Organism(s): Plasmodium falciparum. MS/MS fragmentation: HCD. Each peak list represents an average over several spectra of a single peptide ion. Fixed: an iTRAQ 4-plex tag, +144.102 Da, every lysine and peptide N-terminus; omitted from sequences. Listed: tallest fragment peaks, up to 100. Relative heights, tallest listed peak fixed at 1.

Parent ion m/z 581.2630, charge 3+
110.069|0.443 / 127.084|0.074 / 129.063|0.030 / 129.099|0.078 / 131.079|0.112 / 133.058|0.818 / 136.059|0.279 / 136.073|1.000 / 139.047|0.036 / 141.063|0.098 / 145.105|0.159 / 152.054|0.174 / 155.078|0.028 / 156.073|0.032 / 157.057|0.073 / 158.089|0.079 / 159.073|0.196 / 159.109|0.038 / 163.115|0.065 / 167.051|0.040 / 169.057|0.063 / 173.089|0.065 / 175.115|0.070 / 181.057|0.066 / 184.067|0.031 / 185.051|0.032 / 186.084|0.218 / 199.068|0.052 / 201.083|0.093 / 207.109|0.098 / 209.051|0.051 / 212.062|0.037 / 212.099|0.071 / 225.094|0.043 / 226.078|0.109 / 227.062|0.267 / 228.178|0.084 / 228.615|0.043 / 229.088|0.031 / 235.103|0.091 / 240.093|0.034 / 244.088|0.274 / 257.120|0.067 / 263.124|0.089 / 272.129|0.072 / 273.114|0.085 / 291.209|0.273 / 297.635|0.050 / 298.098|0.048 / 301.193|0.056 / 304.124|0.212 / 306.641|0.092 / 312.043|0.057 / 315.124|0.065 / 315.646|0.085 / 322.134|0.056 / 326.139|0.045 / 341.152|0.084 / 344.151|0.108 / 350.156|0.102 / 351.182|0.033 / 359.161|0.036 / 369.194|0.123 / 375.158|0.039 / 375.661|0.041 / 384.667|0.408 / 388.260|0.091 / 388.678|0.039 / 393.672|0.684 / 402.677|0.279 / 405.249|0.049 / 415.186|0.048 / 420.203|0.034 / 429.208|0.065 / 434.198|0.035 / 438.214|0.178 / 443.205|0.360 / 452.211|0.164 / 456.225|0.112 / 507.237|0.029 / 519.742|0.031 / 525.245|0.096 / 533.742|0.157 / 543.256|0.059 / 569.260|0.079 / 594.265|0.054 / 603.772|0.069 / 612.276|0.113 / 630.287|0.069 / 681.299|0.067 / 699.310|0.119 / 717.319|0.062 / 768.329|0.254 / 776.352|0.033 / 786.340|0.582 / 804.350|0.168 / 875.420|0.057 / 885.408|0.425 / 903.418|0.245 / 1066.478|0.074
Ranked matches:
#1 SHSSSSSVYASANAEN | 0.99
PTMs: only the fixed ones
Chemical formula: C67[13C]3H108N21[15N]O30
Matched intensity: 71%
Cleavages seen: 10 of 15
Ion assignments: y1 (133.058) | b2 (369.194) | b3 (456.225) | b3^2+ (228.615) | b4 (543.256) | b4^2+ (272.129) | b5 (630.287) | b5^2+ (315.646) | b6 (717.319) | b6^2+ (359.161) | b7 (804.350) | b7^2+ (402.677) | b8 (903.418) | b8^2+ (452.211) | b9 (1066.478) | b9^2+ (533.742) | b10^2+ (569.260) | y2-18 (244.088) | y3-18 (315.124) | b2-18 (351.182) | b3-18 (438.214) | b4-18 (525.245) | b4-18^2+ (263.124) | b5-18 (612.276) | b5-18^2+ (306.641) | b6-18 (699.310) | b6-18^2+ (350.156) | b7-18 (786.340) | b7-18^2+ (393.672) | b8-18 (885.408) | b8-18^2+ (443.205) | b11-18^2+ (603.772) | a7 (776.352) | a8 (875.420) | internal AS-28 (131.079) | internal AS-18 (141.063) | internal AN-28 (158.089) | internal AS (159.073) | internal AE-28 (173.089) | internal AN (186.084) | internal AE (201.083) | internal YA-28 (207.109) | internal HS (225.094) | internal YA (235.103) | internal ANA (257.120) | internal SAN (273.114) | internal YAS-18 (304.124) | internal YAS (322.134) | internal ASAN (344.151) | immonium H (110.069) | immonium Y (136.073) | cleaved tag (145.105)